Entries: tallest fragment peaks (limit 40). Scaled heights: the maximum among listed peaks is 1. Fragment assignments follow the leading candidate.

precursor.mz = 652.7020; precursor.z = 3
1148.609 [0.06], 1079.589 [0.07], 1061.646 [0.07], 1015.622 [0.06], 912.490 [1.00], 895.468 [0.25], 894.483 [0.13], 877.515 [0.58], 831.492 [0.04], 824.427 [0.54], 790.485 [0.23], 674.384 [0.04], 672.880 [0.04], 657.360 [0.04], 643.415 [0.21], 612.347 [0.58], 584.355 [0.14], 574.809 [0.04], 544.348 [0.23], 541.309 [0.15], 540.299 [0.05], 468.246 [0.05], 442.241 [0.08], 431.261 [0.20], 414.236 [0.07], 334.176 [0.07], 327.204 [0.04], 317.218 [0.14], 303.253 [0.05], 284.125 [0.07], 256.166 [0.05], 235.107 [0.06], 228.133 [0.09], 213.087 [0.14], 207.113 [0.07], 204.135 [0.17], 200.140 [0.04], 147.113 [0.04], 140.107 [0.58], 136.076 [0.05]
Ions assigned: 147.113 (y1), 200.140 (internal LN-CO), 204.135 (y2), 207.113 (internal SF-CO), 213.087 (internal PD), 228.133 (internal LN), 235.107 (internal SF), 256.166 (internal AK(+56.03)), 284.125 (internal APD), 317.218 (y3), 327.204 (internal VLN), 334.176 (internal SFV), 414.236 (y4-NH3), 431.261 (y4), 442.241 (b4), 468.246 (internal PDAK(+56.03)), 540.299 (b10++), 541.309 (b5), 544.348 (y5), 574.809 (b11-H2O++), 584.355 (a6), 612.347 (b6), 643.415 (y6), 672.880 (y12++), 790.485 (y7), 824.427 (b8), 877.515 (y8), 895.468 (b9), 1061.646 (y9), 1079.589 (b10), 1148.609 (b11-H2O)
Proposed peptide: VRGEVAPDAK(+56.03)SFVLNLGK (confidence 0.90)
Elemental formula: C88H146N24O26 | Theoretical neutral mass: 1955.0840 Da | Bond coverage: 13 of 17 | Source protein: Galectin-1 (LGALS1, P09382) | Protein positions: 20-37 | Measured neutral mass: 1955.084 Da

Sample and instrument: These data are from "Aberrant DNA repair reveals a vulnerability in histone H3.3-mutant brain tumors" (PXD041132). Sample: Homo sapiens. Sample conditions: strain: U2OS; material: cells (histone gel bands from total extract). The protein sample was treated with trypsin for digestion. Precursors were fragmented using HCD; instrument: Q Exactive HF.